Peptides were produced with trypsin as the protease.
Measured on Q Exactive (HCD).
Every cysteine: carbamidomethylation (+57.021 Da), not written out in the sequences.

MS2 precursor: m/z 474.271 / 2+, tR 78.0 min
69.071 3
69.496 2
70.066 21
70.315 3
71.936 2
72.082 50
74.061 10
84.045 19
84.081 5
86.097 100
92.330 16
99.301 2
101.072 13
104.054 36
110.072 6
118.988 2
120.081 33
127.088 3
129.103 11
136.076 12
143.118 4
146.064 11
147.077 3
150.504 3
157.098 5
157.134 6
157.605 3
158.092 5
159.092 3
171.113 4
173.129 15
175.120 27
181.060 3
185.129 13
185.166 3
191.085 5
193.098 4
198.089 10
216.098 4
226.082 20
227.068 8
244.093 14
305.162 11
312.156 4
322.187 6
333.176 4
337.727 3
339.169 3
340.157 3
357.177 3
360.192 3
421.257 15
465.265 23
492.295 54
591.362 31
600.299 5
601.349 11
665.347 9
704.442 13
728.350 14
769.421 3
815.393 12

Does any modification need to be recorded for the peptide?
Negative.

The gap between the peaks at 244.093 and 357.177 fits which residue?
They sit 113.084 apart, and that matches leucine or isoleucine (L/I) (residue mass 113.084).

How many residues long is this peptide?
It contains 8 residues.

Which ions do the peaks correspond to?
{"175.120": "y1+", "322.187": "y2+", "421.257": "y3+", "492.295": "y4+", "591.362": "y5+", "704.442": "y6+", "244.093": "b2+", "357.177": "b3+", "158.092": "y1-NH3+", "305.162": "y2-NH3+", "226.082": "b2-H2O+", "227.068": "b2-NH3+", "339.169": "b3-H2O+", "101.072": "a1+", "216.098": "a2+", "465.265": "p-H2O++", "143.118": "VA-CO internal", "171.113": "VA internal", "72.082": "immonium V", "84.045": "immonium Q-NH3", "86.097": "immonium L/I", "120.081": "immonium F"}

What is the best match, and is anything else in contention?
{"QDIVAVFR": "99%"}